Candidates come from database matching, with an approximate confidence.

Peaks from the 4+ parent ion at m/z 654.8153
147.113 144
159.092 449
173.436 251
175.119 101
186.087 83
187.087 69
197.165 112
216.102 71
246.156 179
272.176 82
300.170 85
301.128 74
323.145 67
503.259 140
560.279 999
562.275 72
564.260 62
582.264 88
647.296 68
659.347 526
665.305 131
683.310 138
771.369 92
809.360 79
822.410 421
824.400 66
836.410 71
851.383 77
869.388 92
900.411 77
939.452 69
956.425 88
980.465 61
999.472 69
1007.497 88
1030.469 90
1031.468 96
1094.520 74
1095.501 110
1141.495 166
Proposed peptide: KLWETSGHWYHYKENM(ox)YTVK
Assignment confidence: 90%
Close rivals: none found
Modifications: oxidation on M16; Elemental formula: C122H170N30O33S; Calculated monoisotopic mass: 2615.2267 Da; Share of listed intensity explained: 17%; Cleavages seen: 5 of 19; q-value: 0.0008; Protein's organism: Clostridioides difficile; Residues whose order the peaks leave open: K1-E4, T5-K13, M16-V19
Peak identities:
147.113 144 y1
159.092 449 imm. W
173.436 251 ?
175.119 101 ?
186.087 83 ?
187.087 69 ?
197.165 112 ?
216.102 71 ?
246.156 179 ?
272.176 82 ?
300.170 85 ?
301.128 74 ?
323.145 67 ?
503.259 140 ?
560.279 999 ?
562.275 72 ?
564.260 62 ?
582.264 88 ?
647.296 68 ?
659.347 526 ?
665.305 131 ?
683.310 138 ?
771.369 92 y6
809.360 79 ?
822.410 421 ?
824.400 66 ?
836.410 71 y7-CH4SO
851.383 77 ?
869.388 92 ?
900.411 77 y7
939.452 69 ?
956.425 88 ?
980.465 61 b15^2
999.472 69 ?
1007.497 88 ?
1030.469 90 y16^2
1031.468 96 ?
1094.520 74 ?
1095.501 110 ?
1141.495 166 ?
Looks chimeric with: NAHSATTWSGQYVGGAEAR (3+, m/z 654.97): 175.119 is y1 | 186.087 is b2 | 246.156 is y2 | 323.145 is b3 | 503.259 is y5 | 560.279 is y6 | 582.264 is b6 | 659.347 is y7 | 683.310 is b7 | 822.410 is y8 | 869.388 is b8 | 956.425 is b9 | 1094.520 is y11 | 1141.495 is b11

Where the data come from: Organism of origin: Clostridioides difficile 630. Conditions of this sample: strain: 630; material: cell lysate; extract: RNA-bait pull-down eluate (streptavidin beads). Enzyme: trypsin. MS/MS on Orbitrap Fusion, fragmentation by HCD.